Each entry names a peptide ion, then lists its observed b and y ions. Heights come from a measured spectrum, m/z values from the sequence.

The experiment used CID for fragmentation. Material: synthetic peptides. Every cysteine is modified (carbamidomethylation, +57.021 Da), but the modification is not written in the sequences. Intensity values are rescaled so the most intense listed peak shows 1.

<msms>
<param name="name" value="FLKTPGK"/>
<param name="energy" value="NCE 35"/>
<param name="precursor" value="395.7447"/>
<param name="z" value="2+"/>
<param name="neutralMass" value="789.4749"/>
<m_z>147.113 204.134 261.160 265.668 301.187 322.692 389.255 402.235 490.302 530.330 643.414 644.377</m_z>
<ab>0.03 0.02 0.24 0.04 0.13 0.08 0.18 0.12 0.08 1.00 0.12 0.10</ab>
<label>"y1" "y2" "b2" "y5++" "y3" "b6++" "b3" "y4" "b4" "y5" "y6" "b6"</label>
</msms>

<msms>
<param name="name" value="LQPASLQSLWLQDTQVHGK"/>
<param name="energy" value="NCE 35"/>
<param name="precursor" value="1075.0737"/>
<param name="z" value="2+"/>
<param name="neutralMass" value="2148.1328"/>
<m_z>341.193 440.262 497.272 568.320 610.356 669.368 738.414 784.395 825.446 826.941 870.457 912.453 938.531 954.502 973.510 1002.021 1025.537 1124.610 1211.617 1237.694 1324.701 1365.753 1411.733 1480.779 1539.791 1652.875 1739.907 1808.954 1907.997</m_z>
<ab>0.02 0.02 0.04 0.01 0.02 0.07 0.02 0.08 0.01 0.01 0.02 0.09 0.05 1.00 0.03 0.01 0.17 0.05 0.21 0.04 0.06 0.02 0.11 0.02 0.05 0.02 0.02 0.02 0.03</ab>
<label>"y3" "y4" "b5" "y5" "b6" "y6" "b7" "y7" "b8" "y14++" "y15++" "y8" "b9" "y17++" "b17++" "b18++" "y9" "b10" "y10" "b11" "y11" "b12" "y12" "b13" "y13" "y14" "y15" "b16" "y17"</label>
</msms>

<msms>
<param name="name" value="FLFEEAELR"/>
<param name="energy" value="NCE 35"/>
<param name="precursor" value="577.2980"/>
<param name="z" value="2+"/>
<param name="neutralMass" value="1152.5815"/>
<m_z>175.119 261.160 288.203 408.228 417.246 447.222 488.283 503.764 537.271 617.325 666.313 737.350 746.368 866.393 893.436 979.477 1006.520</m_z>
<ab>0.01 0.25 0.07 0.07 0.08 0.24 0.17 0.03 0.08 0.21 0.06 0.05 0.29 0.05 1.00 0.03 0.02</ab>
<label>"y1" "b2" "y2" "b3" "y3" "y7++" "y4" "y8++" "b4" "y5" "b5" "b6" "y6" "b7" "y7" "b8" "y8"</label>
</msms>

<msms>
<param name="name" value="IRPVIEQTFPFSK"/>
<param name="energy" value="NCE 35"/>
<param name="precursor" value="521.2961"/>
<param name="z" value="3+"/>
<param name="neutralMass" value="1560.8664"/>
<m_z>239.637 270.192 290.202 313.171 354.724 363.695 418.753 427.724 466.314 469.277 478.266 492.245 542.811 579.398 625.334 646.848 664.872 708.440 726.382 836.499 854.441</m_z>
<ab>0.04 0.12 0.12 0.04 0.54 0.12 1.00 0.31 0.31 0.77 0.69 0.15 0.46 0.54 0.73 0.12 0.08 0.50 0.54 0.23 0.19</ab>
<label>"y4++" "b2" "b5++" "y5++" "b6++" "y6++" "b7++" "y7++" "b4" "b8++" "y4" "y8++" "b9++" "b5" "y5" "y11++" "b11++" "b6" "y6" "b7" "y7"</label>
</msms>